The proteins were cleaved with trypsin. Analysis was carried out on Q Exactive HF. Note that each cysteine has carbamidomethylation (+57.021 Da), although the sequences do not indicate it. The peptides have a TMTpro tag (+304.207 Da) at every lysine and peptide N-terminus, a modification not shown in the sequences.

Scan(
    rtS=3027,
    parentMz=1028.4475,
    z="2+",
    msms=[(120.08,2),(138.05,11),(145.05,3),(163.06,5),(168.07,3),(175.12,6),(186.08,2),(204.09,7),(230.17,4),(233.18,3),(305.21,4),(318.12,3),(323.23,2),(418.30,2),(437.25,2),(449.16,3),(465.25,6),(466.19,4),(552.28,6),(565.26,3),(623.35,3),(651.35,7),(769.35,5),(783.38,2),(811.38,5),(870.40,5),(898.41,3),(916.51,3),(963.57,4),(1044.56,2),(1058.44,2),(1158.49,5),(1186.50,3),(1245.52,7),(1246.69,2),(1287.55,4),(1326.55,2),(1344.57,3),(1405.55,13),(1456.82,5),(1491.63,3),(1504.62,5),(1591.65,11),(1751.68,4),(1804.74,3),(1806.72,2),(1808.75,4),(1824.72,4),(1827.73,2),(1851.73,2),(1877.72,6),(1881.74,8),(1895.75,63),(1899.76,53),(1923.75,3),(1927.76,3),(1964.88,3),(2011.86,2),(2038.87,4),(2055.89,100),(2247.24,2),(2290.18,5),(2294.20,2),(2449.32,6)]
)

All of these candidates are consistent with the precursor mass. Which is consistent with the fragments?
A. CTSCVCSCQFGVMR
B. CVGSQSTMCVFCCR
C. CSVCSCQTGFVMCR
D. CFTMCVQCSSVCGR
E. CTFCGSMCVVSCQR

Choice C (CSVCSCQTGFVMCR). b and y ions matched in the spectrum: 4 for A, 4 for B, 20 for C, 5 for D and 4 for E.

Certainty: 99%
Ion assignments:
mz,ion
2055.89,p
1405.55,y11
1591.65,y13
1245.52,y10
651.35,b3
552.28,b2
465.25,b1
175.12,y1
769.35,y6
811.38,b4
1504.62,y12
870.40,y7
1158.49,y9
305.21,whole tag
466.19,y3
1287.55,b8
1186.50,b7
898.41,b5
623.35,a3
449.16,y3-NH3
1491.63,b10
565.26,y4
1344.57,b9
318.12,y2-NH3
437.25,a1
1058.44,b6
120.08,Imm-F
1326.55,b9-H2O
783.38,a4